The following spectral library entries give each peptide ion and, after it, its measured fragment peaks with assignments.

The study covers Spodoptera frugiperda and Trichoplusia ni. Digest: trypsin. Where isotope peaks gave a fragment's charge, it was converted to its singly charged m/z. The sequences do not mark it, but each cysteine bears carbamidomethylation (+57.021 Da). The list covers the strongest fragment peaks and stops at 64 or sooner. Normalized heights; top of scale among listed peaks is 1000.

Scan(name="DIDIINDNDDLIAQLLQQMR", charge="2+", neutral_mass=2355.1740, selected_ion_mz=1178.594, mz_values=[120.080,133.086,136.075,158.092,175.118,183.112,199.180,201.123,228.134,229.117,230.077,239.105,306.158,342.201,343.160,344.144,345.102,370.199,412.207,417.191,429.233,434.218,439.218,441.161,456.243,457.229,458.183,459.146,545.250,555.204,557.146,562.275,570.314,571.265,573.218,574.173,652.227,653.203,669.258,670.230,675.358,687.256,765.309,766.294,783.305,788.443,800.341,899.476,916.501,970.509,987.536,1100.620,1213.706,1215.693,1328.729,1443.759,1557.803,1672.824,1769.844,1771.861,1786.871,1788.864,1899.970,1900.952], intensity_values=[21,40,17,19,170,16,31,346,21,334,36,27,104,54,29,1000,19,22,19,22,141,152,17,17,17,294,16,20,29,16,19,226,31,16,17,23,20,30,17,53,253,33,19,17,38,229,30,34,219,39,701,280,140,30,152,86,144,129,91,18,246,70,51,66], annotation=["","","","y1-NH3","y1","","","a2","internal-IN","b2","internal-ND","","y2","internal-IDI","internal-IND","b3","internal-DND","","","y3-NH3","a4","y3","b4-H2O","","internal-DIIN","b4","","internal-NDND","y4-NH3","","","y4","b5","","","","","","","","y5","","","","","y6","","y7-NH3","y7","y8-NH3","y8","y9","y10","","y11","y12","y13","y14","y15-NH3","","y15","","y16",""])
Chance of being right: 0.99